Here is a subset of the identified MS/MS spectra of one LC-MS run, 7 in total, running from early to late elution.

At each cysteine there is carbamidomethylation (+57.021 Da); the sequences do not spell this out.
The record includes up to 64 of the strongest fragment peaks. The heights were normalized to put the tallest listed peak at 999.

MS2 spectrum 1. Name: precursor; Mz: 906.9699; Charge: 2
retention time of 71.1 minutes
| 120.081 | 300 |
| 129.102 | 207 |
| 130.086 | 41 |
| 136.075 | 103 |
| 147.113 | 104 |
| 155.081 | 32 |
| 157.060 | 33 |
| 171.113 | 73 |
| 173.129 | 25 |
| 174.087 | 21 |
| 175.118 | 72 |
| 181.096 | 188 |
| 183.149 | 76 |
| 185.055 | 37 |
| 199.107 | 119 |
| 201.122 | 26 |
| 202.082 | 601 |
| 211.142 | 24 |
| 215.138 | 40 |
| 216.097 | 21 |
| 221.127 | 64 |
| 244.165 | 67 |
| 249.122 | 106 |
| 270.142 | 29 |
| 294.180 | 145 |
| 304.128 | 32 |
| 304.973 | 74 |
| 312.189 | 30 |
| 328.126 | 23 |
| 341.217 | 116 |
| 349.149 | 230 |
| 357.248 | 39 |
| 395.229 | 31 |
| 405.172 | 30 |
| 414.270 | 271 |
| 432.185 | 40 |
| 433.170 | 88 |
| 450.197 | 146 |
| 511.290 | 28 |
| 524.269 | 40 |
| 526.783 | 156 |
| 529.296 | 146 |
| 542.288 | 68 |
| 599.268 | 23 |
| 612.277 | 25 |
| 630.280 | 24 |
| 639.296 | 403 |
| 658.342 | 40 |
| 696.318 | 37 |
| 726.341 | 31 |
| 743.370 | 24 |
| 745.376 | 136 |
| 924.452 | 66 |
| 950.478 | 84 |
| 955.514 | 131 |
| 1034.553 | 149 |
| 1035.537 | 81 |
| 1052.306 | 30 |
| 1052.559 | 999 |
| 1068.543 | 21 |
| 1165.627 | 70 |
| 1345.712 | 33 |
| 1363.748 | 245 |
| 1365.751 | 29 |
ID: SNFTPTLPPISEN[Deamidated]GPLK
Certainty: confident, 99%
Share of listed intensity explained: 84%
Backbone bonds with an ion: 11 of 16
Protein: Condensin-2 complex subunit D3 (Ncapd3, Q6ZQK0)
What each peak is: imm. F = 120.081, y1-H2O = 129.102, y1-NH3 = 130.086, y1 = 147.113, int. GP = 155.081, int. TP-CO = 171.113, int. IS-CO = 173.129, a2 = 174.087, int. TP-H2O = 181.096, int. LP-CO = 183.149, b2-NH3 = 185.055, int. TP = 199.107, int. IS = 201.122, b2 = 202.082, int. LP = 211.142, int. TL = 215.138, int. FT-CO = 221.127, int. FT = 249.122, int. PTL-H2O = 294.180, int. PTL = 312.189, b3 = 349.149, y3 = 357.248, int. PPIS = 395.229, y4 = 414.270, b4-H2O = 432.185, b4-NH3 = 433.170, b4 = 450.197, int. PPISE = 524.269, y10²⁺ = 526.783, y5 = 529.296, int. PISEN[Deamidated]G = 599.268, b6-H2O = 630.280, int. PPISEN[Deamidated] = 639.296, y6 = 658.342, b7-H2O = 743.370, y7 = 745.376, y9 = 955.514, y10-H2O = 1034.553, y10-NH3 = 1035.537, y10 = 1052.559, y13 = 1363.748

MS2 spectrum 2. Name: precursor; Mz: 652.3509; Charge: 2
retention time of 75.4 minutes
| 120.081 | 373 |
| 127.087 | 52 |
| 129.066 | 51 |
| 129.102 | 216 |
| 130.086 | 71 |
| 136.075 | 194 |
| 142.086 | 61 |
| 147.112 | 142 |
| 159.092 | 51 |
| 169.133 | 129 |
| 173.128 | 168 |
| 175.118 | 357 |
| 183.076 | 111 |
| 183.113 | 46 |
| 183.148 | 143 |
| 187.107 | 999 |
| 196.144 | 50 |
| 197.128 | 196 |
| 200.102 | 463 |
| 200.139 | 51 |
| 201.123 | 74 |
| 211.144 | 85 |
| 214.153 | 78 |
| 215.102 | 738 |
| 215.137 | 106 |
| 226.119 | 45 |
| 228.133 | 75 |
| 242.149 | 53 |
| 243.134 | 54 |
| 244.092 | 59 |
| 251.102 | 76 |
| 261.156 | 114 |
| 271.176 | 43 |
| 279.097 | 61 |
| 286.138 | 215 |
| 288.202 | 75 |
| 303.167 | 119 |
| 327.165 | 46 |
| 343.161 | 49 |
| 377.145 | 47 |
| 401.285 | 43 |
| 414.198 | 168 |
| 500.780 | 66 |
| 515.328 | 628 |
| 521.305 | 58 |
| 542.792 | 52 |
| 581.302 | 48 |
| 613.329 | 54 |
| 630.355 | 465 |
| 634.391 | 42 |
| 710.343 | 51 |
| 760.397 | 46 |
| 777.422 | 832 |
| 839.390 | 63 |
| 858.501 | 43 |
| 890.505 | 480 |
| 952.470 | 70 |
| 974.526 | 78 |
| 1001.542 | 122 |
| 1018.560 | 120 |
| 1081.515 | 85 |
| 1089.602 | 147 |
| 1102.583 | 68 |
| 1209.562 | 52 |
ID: DVAQIFN[Deamidated]NILR
Certainty: probable, 95%
Share of listed intensity explained: 67%
Backbone bonds with an ion: 9 of 10
Protein: Calcium-binding protein 39 (Cab39, Q06138)
What each peak is: imm. F = 120.081, y1 = 175.118, a2 = 187.107, int. AQ = 200.102, int. NI-CO = 200.139, int. QI-CO = 214.153, b2 = 215.102, int. NI = 228.133, int. QI = 242.149, y2-NH3 = 271.176, b3 = 286.138, y2 = 288.202, int. N[Deamidated]NI = 343.161, int. FN[Deamidated]N = 377.145, y3 = 401.285, b4 = 414.198, y4 = 515.328, y5-NH3 = 613.329, y5 = 630.355, y6-NH3 = 760.397, y6 = 777.422, y7 = 890.505, y8-NH3 = 1001.542, y8 = 1018.560, y9 = 1089.602

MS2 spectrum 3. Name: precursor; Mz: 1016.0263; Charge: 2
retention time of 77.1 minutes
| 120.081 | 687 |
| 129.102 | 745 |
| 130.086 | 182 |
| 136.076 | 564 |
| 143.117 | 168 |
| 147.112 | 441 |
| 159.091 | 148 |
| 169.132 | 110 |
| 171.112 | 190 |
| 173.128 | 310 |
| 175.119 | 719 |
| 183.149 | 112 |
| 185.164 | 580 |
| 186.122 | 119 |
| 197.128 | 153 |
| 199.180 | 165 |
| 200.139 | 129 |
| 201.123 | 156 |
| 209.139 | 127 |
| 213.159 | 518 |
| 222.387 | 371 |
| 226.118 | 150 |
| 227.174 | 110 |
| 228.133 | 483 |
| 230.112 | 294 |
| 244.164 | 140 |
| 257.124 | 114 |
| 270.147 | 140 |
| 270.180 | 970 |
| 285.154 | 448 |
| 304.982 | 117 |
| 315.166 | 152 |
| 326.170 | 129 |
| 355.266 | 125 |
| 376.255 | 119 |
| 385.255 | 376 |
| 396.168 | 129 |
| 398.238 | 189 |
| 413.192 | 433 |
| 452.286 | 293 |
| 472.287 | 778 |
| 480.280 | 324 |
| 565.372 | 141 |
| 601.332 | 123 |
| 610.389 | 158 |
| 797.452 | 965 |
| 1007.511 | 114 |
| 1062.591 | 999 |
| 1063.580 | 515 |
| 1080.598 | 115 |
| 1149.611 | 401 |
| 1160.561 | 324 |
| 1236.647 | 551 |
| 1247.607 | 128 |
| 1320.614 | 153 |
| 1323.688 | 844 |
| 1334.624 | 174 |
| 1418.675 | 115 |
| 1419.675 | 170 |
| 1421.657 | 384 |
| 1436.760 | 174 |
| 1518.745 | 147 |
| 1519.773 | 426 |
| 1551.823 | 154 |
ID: LVGLNLSSSPVS[Phospho]PVESPLR
Certainty: probable, 95%
Share of listed intensity explained: 61%
Backbone bonds with an ion: 11 of 18
Protein: Spindle and centriole-associated protein 1 (Spice1, Q8C804)
What each peak is: int. GL-CO = 143.117, int. PV-CO = 169.132, int. GL = 171.112, int. LS-CO = 173.128, y1 = 175.119, a2 = 185.164, int. PV = 197.128, int. LN-CO = 200.139, int. LS = 201.123, b2 = 213.159, int. LN = 228.133, b3 = 270.180, int. GLN = 285.154, int. NLS = 315.166, int. PVE = 326.170, y3 = 385.255, int. GLNL = 398.238, y4 = 472.287, b5-NH3 = 480.280, y5 = 601.332, b6 = 610.389, y7 = 797.452, precursor-NH3²⁺ = 1007.511, y10-H3PO4 = 1062.591, y11-H3PO4 = 1149.611, y10 = 1160.561, y12-H3PO4 = 1236.647, y11 = 1247.607, y13-H3PO4 = 1323.688, y12 = 1334.624, y13 = 1421.657, y14-H3PO4 = 1436.760

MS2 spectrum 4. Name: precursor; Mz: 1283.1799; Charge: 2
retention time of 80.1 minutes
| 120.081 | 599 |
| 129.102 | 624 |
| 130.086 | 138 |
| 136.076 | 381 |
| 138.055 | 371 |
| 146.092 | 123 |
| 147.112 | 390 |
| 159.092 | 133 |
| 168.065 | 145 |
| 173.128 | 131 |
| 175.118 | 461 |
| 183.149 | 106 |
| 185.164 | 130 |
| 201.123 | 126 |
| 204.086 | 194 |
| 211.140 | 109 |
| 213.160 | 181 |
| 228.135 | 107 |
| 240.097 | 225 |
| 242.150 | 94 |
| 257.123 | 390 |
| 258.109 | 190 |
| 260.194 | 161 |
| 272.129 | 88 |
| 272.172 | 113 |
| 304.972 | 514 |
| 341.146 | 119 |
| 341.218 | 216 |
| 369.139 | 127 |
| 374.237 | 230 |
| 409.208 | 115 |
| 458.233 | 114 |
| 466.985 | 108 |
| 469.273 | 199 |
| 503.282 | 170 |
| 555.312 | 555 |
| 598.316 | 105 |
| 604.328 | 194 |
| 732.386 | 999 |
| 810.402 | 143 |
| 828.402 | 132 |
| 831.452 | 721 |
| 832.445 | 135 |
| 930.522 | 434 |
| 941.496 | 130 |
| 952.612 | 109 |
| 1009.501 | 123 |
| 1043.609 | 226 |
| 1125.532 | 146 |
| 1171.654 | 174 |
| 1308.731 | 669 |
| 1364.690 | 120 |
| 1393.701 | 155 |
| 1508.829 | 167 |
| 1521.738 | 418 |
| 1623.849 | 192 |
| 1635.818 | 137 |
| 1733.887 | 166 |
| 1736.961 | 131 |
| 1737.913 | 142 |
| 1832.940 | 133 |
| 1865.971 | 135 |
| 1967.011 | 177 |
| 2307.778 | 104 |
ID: VLQQETEIDSIHQLVVGATENIK with an M+1 precursor
Certainty: confident, 99%
Share of listed intensity explained: 64%
Backbone bonds with an ion: 19 of 22
Protein: Syntaxin-18 (Stx18, Q8VDS8)
What each peak is: y1-H2O = 129.102, y1-NH3 = 130.086, y1 = 147.112, int. SI-CO = 173.128, a2 = 185.164, int. SI = 201.123, b2 = 213.160, int. NI = 228.135, int. QE-H2O = 240.097, int. LQ = 242.150, int. QQ = 257.123, int. QE = 258.109, y2 = 260.194, b3 = 341.218, y3 = 374.237, b4 = 469.273, y4 = 503.282, b5 = 598.316, y5 = 604.328, y7 = 732.386, b7-H2O = 810.402, b7 = 828.402, y8 = 831.452, y9 = 930.522, b8 = 941.496, y10 = 1043.609, b10-H2O = 1125.532, y11 = 1171.654, y12 = 1308.731, b12 = 1393.701, y14 = 1508.829, b13 = 1521.738, y15 = 1623.849, b15 = 1733.887, y16 = 1736.961, b16 = 1832.940, y17 = 1865.971, y18 = 1967.011

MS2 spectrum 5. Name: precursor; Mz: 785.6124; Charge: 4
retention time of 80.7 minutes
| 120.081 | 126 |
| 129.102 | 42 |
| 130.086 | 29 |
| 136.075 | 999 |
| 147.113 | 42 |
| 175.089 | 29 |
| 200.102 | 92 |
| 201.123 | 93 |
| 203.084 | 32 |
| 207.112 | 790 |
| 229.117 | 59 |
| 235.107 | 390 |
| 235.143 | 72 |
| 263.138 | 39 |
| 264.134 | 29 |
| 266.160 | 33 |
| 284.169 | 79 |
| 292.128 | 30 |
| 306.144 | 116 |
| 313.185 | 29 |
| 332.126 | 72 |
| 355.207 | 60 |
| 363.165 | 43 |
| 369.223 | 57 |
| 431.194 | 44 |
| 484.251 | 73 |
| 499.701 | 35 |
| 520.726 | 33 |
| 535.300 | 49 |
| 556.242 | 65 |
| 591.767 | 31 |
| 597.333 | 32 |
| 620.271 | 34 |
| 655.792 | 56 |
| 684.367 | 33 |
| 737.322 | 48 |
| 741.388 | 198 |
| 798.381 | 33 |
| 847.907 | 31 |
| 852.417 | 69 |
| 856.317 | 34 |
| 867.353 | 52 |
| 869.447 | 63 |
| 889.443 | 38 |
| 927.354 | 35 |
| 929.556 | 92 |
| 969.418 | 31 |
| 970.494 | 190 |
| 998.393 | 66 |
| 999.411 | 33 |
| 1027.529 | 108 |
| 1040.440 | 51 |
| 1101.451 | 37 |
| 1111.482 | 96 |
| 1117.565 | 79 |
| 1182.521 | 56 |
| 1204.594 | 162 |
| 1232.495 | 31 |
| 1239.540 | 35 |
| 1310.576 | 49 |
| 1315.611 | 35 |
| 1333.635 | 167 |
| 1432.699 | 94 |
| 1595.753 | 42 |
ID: AYAAN[Deamidated]SHQEQMLAQYVESFTQGSIEAHK
Certainty: probable, 85%
Share of listed intensity explained: 77%
Backbone bonds with an ion: 18 of 27
What each peak is: imm. F = 120.081, y1-H2O = 129.102, y1-NH3 = 130.086, imm. Y = 136.075, y1 = 147.113, int. AQ = 200.102, int. SI = 201.123, a2 = 207.112, int. VE = 229.117, b2 = 235.107, int. YV-CO = 235.143, int. YV = 263.138, int. QY-CO = 264.134, y2-H2O = 266.160, y2 = 284.169, int. QY = 292.128, b3 = 306.144, int. LAQ = 313.185, y3 = 355.207, int. AQY = 363.165, y4 = 484.251, y5 = 597.333, y6 = 684.367, y7 = 741.388, y14²⁺ = 798.381, y8-NH3 = 852.417, y8 = 869.447, y9 = 970.494, b10 = 1101.451, y10 = 1117.565, y11 = 1204.594, b11 = 1232.495, y12-H2O = 1315.611, y12 = 1333.635, y13 = 1432.699, y14 = 1595.753

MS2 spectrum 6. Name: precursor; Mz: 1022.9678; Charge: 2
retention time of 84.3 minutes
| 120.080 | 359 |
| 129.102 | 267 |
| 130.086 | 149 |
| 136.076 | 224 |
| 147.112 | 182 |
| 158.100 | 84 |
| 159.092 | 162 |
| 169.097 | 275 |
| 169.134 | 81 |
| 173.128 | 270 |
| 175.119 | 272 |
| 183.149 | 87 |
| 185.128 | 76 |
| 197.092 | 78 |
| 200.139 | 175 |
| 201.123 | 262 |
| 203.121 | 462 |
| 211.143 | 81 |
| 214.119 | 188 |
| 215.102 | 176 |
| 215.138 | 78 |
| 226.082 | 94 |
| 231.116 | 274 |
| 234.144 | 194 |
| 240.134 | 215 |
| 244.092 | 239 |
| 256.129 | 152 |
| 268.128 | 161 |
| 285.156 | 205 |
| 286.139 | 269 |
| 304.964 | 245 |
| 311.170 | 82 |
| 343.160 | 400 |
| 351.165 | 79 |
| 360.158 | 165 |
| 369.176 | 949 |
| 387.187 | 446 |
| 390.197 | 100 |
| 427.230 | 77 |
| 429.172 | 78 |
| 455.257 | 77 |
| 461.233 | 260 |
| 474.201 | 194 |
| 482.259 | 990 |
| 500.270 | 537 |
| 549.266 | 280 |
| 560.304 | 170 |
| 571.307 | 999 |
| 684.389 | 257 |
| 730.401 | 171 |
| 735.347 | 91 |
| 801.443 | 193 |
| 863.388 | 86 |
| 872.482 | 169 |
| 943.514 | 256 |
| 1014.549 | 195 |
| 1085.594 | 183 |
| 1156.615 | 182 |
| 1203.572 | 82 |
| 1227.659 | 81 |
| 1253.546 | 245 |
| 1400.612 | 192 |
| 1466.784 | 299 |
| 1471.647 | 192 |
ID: MVENVAFGAFDQWWESK with an M+1 precursor
Certainty: confident, 99%
Share of listed intensity explained: 27%
Backbone bonds with an ion: 10 of 16
What each peak is: imm. F = 120.080, y1-H2O = 129.102, y1-NH3 = 130.086, y1 = 147.112, imm. W = 159.092, a2 = 203.121, b2 = 231.116, y2 = 234.144, int. NVA = 285.156, int. VEN = 343.160, b3 = 360.158, b4 = 474.201, y4 = 549.266, y5 = 735.347, y10 = 1253.546, y11 = 1400.612, y12 = 1471.647

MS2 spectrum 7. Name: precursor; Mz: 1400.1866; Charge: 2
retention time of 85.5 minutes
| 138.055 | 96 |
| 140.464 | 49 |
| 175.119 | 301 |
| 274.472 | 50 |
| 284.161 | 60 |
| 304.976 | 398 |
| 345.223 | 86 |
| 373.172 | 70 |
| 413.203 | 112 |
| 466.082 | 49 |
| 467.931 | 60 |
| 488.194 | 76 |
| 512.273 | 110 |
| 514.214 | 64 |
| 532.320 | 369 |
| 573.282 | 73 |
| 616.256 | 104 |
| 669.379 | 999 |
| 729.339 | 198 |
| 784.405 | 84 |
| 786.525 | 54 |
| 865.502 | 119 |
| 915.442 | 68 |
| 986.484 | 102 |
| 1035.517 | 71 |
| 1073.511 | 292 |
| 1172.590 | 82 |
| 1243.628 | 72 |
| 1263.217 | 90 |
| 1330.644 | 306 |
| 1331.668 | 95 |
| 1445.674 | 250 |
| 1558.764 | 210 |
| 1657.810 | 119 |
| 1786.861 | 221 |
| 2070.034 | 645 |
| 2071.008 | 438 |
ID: LDDSGIGAPSVEVLDSAVSAMDHPFLR with an M+1 precursor
Certainty: confident, 99%
Share of listed intensity explained: 71%
Backbone bonds with an ion: 16 of 26
Protein: Protein FAM221A (Fam221a, Q8C790)
What each peak is: y1 = 175.119, int. PSV = 284.161, int. DSGI = 373.172, int. PSVE = 413.203, b5 = 488.194, y4 = 532.320, y5 = 669.379, b8 = 729.339, y6 = 784.405, y7 = 915.442, y8 = 986.484, y19²⁺ = 1035.517, y9 = 1073.511, y10 = 1172.590, y11 = 1243.628, y12 = 1330.644, y13 = 1445.674, y14 = 1558.764, y15 = 1657.810, y16 = 1786.861, y19 = 2070.034

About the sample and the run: Sample: Mus musculus. Sample conditions: material: male germ cells; fraction: fraction 3. The digest was prepared with trypsin. These are HCD spectra acquired on Q Exactive HF.